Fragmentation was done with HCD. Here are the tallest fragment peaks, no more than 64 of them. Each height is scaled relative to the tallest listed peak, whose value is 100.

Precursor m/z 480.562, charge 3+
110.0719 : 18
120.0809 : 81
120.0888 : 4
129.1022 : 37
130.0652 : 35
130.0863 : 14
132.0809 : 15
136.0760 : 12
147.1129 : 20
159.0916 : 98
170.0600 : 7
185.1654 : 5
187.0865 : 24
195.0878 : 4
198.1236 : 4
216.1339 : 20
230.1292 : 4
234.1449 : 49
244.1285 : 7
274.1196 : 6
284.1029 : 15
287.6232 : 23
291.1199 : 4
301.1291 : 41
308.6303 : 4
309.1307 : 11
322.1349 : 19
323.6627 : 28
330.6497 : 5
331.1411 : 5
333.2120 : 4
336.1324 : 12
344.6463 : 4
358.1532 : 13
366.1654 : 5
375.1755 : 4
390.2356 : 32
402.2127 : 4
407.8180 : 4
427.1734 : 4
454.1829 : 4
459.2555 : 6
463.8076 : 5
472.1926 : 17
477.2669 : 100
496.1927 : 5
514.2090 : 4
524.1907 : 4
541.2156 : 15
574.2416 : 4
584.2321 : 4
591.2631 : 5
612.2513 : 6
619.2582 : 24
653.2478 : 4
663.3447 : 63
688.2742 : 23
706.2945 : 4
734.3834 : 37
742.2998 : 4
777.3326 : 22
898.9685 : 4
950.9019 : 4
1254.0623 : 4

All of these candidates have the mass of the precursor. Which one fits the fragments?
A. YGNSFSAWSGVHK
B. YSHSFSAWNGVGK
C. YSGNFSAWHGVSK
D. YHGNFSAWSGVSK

Answer: D (YHGNFSAWSGVSK). Matching b and y ions: 1 for A, 1 for B, 4 for C and 13 for D.

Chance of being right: 0.99
Matched peaks:
imm(H) 110.07
imm(F) 120.08
y1-H2O 129.10
y1-NH3 130.09
imm(Y) 136.08
y1 147.11
imm(W) 159.09
int HG 195.09
y2-H2O 216.13
y5-H2O^2 230.13
y2 234.14
int SGV 244.13
int WS 274.12
b2 301.13
int HGN 309.13
y6-NH3^2 323.66
int WSG 331.14
y3 333.21
b6-H2O^2 344.65
b3 358.15
y4 390.24
b4-H2O 454.18
y5-H2O 459.26
b4 472.19
y5 477.27
a5 591.26
b5 619.26
y6 663.34
b6 706.29
y7 734.38
b7 777.33